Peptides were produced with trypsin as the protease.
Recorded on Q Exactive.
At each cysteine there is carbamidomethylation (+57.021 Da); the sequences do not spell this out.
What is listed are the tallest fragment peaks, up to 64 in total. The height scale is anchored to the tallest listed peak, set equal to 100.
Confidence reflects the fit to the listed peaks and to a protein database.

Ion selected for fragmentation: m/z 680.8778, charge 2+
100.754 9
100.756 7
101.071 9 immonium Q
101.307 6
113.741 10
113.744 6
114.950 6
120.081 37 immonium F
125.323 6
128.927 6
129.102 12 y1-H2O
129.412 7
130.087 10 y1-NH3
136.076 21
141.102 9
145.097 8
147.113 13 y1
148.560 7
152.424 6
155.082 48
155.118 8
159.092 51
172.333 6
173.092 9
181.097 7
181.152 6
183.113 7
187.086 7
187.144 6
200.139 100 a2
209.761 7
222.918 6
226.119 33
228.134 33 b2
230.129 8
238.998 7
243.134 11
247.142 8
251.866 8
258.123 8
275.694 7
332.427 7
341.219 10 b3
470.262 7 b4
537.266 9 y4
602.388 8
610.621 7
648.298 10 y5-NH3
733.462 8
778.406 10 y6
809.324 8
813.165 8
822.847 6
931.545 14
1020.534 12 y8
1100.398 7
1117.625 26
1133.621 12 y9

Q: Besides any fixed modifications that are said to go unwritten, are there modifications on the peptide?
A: Nope.

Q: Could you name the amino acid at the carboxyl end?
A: Lysine (K)

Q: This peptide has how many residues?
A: It contains 11 residues.

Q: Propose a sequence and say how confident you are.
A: NIIELLQDFQK (high)

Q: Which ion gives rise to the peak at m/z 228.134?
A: m/z 228.134 = b2; the first 2 residues (NI), charge 1+.